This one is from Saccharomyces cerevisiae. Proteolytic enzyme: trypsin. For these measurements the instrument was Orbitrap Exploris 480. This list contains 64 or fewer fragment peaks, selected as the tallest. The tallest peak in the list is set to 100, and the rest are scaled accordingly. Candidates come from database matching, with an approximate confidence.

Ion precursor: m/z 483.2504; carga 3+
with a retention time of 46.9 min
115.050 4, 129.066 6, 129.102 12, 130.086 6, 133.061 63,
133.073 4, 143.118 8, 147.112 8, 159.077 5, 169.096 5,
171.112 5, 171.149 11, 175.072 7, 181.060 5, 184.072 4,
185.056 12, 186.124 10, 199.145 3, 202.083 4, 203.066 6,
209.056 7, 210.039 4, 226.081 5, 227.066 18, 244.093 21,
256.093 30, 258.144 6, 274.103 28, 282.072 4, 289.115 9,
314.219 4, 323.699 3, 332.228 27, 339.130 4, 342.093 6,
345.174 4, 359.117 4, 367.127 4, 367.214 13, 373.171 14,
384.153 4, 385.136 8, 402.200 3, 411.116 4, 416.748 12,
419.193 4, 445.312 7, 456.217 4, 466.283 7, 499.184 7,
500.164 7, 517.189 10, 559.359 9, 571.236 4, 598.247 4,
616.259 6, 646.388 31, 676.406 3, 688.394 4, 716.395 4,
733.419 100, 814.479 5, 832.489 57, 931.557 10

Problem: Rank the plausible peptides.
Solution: DQDSAVVSSNIK[Carbamidomethyl]K (confidence 90%)

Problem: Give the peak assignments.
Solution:
mz,ion
129.102,y1-H2O
130.086,y1-NH3
143.118,int AV-CO
147.112,y1
159.077,int SA
171.112,int AV
171.149,int VV-CO
175.072,int SS
184.072,int SN-H2O
185.056,int DS-H2O
199.145,int VV
202.083,int SN
203.066,int DS
226.081,b2-H2O
227.066,b2-NH3
244.093,b2
256.093,int DSA-H2O
258.144,int SAV
274.103,int DSA
289.115,int SSN
314.219,y2-H2O
323.699,y5 2+
332.228,y2
342.093,b3-NH3
359.117,b3
367.214,y6 2+
373.171,int DSAV
402.200,int SSNI
416.748,y7 2+
445.312,y3
466.283,y8 2+
499.184,b5-H2O
500.164,b5-NH3
517.189,b5
559.359,y4
598.247,b6-H2O
616.259,b6
646.388,y5
716.395,y6-NH3
733.419,y6
814.479,y7-H2O
832.489,y7
931.557,y8

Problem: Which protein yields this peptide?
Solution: Cytochrome b-c1 complex subunit 2, mitochondrial (QCR2, P07257), residues 291 to 303.

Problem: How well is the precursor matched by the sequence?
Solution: theoretical_mz=483.2511; error=-1.4 ppm.

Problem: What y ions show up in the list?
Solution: y1, y2, y3, y4, y5, y6, y7 and y8.